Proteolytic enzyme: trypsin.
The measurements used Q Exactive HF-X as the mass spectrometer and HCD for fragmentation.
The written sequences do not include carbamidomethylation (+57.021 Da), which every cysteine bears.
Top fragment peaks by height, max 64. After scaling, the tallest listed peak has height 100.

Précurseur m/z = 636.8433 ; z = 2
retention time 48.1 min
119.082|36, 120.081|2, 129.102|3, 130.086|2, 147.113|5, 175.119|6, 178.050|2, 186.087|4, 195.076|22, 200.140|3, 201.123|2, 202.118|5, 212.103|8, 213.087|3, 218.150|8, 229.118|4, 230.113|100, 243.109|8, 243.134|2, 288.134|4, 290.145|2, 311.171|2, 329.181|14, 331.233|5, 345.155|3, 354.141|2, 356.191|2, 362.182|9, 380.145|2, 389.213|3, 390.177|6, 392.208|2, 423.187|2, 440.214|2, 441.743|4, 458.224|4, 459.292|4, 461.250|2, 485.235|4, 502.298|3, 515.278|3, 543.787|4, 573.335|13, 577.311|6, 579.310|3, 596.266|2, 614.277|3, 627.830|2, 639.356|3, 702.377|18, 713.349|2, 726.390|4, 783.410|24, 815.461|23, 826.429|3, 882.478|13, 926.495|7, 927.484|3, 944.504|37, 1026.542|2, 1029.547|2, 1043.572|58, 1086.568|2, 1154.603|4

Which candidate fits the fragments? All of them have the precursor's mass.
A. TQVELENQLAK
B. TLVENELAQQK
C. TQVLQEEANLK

A = TQVELENQLAK.

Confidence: 0.99
Peaks accounted for: y1 +K = 147.113, y2 +A = 218.150, y3 +L = 331.233, y4 +Q = 459.292, y5 +N = 573.335, y6 +E = 702.377, y7 +L = 815.461, y8 +E = 944.504, y9 +V = 1043.572, b2 +TQ = 230.113, b3 +V = 329.181, b4 +E = 458.224, y1-H2O = 129.102, y1-NH3 = 130.086, y2-H2O = 200.140, y2-NH3 = 201.123, y8-H2O = 926.495, y8-NH3 = 927.484, y9-NH3 = 1026.542, y10-NH3 = 1154.603, y10-H2O 2+ = 577.311, b2-H2O = 212.103, b2-NH3 = 213.087, b3-H2O = 311.171, b4-H2O = 440.214, a2 = 202.118, VE internal = 229.118, NQ internal = 243.109, EL internal = 243.134, NQL internal = 356.191, LENQ internal = 485.235